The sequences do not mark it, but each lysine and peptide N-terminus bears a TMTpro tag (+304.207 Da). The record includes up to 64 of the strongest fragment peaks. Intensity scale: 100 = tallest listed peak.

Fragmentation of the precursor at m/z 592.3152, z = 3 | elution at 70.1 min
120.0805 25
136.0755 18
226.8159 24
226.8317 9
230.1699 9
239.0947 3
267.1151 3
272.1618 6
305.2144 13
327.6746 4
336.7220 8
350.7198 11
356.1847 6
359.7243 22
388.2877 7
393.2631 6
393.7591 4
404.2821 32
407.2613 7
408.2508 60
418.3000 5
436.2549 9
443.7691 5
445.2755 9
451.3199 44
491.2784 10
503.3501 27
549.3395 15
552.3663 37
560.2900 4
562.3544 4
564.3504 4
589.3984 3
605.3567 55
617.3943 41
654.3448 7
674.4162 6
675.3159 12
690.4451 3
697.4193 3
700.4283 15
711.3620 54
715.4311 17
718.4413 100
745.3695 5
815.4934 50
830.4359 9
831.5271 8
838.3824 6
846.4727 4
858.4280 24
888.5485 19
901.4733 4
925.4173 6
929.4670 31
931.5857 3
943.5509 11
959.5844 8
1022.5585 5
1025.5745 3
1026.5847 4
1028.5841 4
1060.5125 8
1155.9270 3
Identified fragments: 451.3199 y1 +K, 552.3663 y2 +T, 715.4311 y3 +Y, 846.4727 y4 +M, 491.2784 b2 +GE, 654.3448 b3 +Y, 711.3620 b4 +G, 858.4280 b5 +F, 929.4670 b6 +A, 1060.5125 b7 +M, 697.4193 y3-H2O, 830.4359 a5, 901.4733 a6, 120.0805 immonium F, 136.0755 immonium Y, 305.2144 intact tag
Top hit: GEYGFAMYTK, probability 0.99
PTMs: only the fixed ones | Elemental formula: C70[13C]14H125N13[15N]4O22S | Calculated mass: 1773.9257 Da | From protein: Carbohydrate kinase, PfkB family (pfkB, Q6MPV6) | Location: 204-213

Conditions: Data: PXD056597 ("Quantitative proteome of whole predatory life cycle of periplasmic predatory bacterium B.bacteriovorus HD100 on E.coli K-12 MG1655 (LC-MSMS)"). The sample was sourced from Bdellovibrio bacteriovorus HD100. Experimental condition: strain: HD100 and K-12 MG1655; material: cell pellet; genotype: wild type; medium: Ca/HEPES buffer. Digestion protease: trypsin. Tandem mass spectra were obtained on Orbitrap Fusion Lumos.